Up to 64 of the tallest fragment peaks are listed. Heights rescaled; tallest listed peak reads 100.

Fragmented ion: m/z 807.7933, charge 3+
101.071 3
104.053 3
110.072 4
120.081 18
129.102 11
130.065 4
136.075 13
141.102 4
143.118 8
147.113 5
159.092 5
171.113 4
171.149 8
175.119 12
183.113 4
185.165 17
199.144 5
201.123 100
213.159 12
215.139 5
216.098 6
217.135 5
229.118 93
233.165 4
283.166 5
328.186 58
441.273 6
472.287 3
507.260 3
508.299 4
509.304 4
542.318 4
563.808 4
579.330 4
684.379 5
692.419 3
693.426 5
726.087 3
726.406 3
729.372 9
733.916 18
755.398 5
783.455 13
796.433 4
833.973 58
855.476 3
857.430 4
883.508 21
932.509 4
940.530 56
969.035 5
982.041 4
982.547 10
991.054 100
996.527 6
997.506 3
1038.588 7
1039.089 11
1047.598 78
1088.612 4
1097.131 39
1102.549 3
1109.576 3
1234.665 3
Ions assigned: 175.119: y1 +R, 472.287: y4 +PVT, 729.372: y6 +PC(cam), 857.430: y7 +Q, 563.808: y9 2+ +LR, 684.379: y11 2+ +QL, 733.916: y12 2+ +V, 783.455: y13 2+ +V, 833.973: y14 2+ +T, 883.508: y15 2+ +V, 940.530: y16 2+ +N, 991.054: y17 2+ +T, 1047.598: y18 2+ +L, 1097.131: y19 2+ +V, 229.118: b2 +DI, 328.186: b3 +V, 441.273: b4 +L, 542.318: b5 +T, 982.041: y17-H2O 2+, 982.547: y17-NH3 2+, 1038.588: y18-H2O 2+, 1039.089: y18-NH3 2+, 1088.612: y19-NH3 2+, 201.123: a2, 171.149: int(VV-CO), 185.165: int(IV-CO), 199.144: int(VV), 213.159: int(IV), 215.139: int(LT), 216.098: int(TN), 101.071: imm(Q)
Putative IDs:
  DIVLTNVTVVQLLRQPC(cam)PVTR [very strong]
Modifications: carbamidomethylation on C17 | Elemental formula: C106H185N31O31S | Precursor mass error: +0.3 ppm | Bonds covered: 14 of 20 | Protein match: Glyceraldehyde-3-phosphate dehydrogenase, testis-specific (GAPDHS, O14556) | Residues: 5-25 | Taxon: Homo sapiens | Stretches of unproven order: D1-I2, Q11-L12, L13-R14, P16-C17, P18-T20

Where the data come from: Sampled organism(s): Homo sapiens. Conditions of this sample: material: ejaculated spermatozoa. Proteins were digested with trypsin. Precursors were fragmented using HCD.